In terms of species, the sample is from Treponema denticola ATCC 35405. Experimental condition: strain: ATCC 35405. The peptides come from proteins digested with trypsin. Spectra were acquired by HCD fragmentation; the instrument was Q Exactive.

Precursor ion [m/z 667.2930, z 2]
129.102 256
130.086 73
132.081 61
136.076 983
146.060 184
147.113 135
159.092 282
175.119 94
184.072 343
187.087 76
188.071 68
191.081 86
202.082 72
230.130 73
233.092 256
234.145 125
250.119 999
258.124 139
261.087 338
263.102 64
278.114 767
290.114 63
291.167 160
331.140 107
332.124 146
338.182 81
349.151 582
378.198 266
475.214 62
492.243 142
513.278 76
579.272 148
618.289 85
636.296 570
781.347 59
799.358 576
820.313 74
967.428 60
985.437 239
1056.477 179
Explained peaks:
mz,ion
147.11,y1 +K
234.15,y2 +S
291.17,y3 +G
378.20,y4 +S
492.24,y5 +N
579.27,y6 +S
636.30,y7 +G
799.36,y8 +Y
985.44,y9 +W
1056.48,y10 +A
278.11,b2 +NY
349.15,b3 +A
129.10,y1-H2O
130.09,y1-NH3
475.21,y5-NH3
618.29,y7-H2O
781.35,y8-H2O
967.43,y9-H2O
261.09,b2-NH3
331.14,b3-H2O
332.12,b3-NH3
250.12,a2
184.07,internal-SN-H2O
202.08,internal-SN
230.13,internal-AW-CO
258.12,internal-AW
136.08,Y immonium
159.09,W immonium
Match: NYAWYGSNSGSK
Confidence: 0.99
Mods: none; Molecular formula: C59H80N16O20; Calculated monoisotopic mass: 1332.5735 Da; Precursor mass error: -1.5 ppm; Intensity explained: 87%; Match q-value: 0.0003; Protein match: Sulfatase-modifying factor enzyme-like domain-containing protein (TDE_2269, Q73KE9); Protein's organism: Treponema denticola; Neutral mass: 1332.571 Da